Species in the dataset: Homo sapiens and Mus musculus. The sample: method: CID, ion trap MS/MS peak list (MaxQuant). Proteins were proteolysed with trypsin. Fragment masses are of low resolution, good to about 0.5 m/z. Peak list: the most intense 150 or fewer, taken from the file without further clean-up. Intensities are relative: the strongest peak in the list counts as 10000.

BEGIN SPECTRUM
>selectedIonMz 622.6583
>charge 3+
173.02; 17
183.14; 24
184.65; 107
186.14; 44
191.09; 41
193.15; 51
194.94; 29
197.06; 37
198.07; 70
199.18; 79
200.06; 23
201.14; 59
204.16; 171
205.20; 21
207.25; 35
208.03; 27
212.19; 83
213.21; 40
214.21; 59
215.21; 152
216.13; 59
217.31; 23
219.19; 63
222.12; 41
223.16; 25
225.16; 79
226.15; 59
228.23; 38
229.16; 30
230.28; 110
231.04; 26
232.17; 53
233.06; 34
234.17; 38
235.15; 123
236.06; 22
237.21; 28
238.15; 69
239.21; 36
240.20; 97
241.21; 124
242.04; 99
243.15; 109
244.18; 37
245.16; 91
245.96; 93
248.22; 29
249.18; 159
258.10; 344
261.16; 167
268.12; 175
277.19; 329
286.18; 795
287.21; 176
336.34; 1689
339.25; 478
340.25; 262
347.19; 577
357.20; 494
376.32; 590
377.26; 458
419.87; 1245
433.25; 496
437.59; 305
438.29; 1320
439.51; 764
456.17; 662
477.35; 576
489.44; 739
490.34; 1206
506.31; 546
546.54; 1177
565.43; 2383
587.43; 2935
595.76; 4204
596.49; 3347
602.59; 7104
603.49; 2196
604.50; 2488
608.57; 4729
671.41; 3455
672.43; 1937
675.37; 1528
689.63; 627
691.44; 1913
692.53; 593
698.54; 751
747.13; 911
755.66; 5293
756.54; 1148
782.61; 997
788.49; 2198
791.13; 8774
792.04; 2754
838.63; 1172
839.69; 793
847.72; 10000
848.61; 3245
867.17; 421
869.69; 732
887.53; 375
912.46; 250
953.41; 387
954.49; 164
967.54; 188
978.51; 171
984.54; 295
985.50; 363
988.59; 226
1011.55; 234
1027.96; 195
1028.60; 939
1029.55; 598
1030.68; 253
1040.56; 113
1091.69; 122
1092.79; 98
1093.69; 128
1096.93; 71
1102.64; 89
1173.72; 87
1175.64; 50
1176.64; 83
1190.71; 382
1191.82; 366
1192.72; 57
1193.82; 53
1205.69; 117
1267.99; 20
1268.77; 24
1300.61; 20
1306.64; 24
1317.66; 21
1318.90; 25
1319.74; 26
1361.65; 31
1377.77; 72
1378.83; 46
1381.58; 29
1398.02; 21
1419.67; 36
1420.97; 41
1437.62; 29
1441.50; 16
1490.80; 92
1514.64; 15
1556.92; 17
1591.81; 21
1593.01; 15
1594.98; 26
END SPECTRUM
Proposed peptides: {"[Carbamyl]-ELANQVSKDFSDITKK": "85%", "something unlisted": "15%"}
Formula: C80H132N22O29
Bonds covered: 9 of 15
Observed mass: 1864.953 Da
Order not fixed by the main ion series: N4-K8, T14-K16
Peak identities:
m/z 847.72: y15^2
m/z 791.13: y14^2
m/z 755.66: y13^2
m/z 587.43: y5-NH3
m/z 604.50: y5
m/z 565.43: y15^3
m/z 691.44: y6
m/z 419.87: y7^2
m/z 838.63: y7
m/z 1028.60: b9
m/z 286.18: b2
m/z 839.69: y7 M+1
m/z 489.44: y4
m/z 1029.55: b9 M+1
m/z 692.53: y6 M+1
m/z 376.32: y3
m/z 477.35: y8^2
m/z 357.20: b3
m/z 339.25: b3-H2O
m/z 953.41: y8
m/z 1011.55: b9-NH3
m/z 954.49: y8 M+1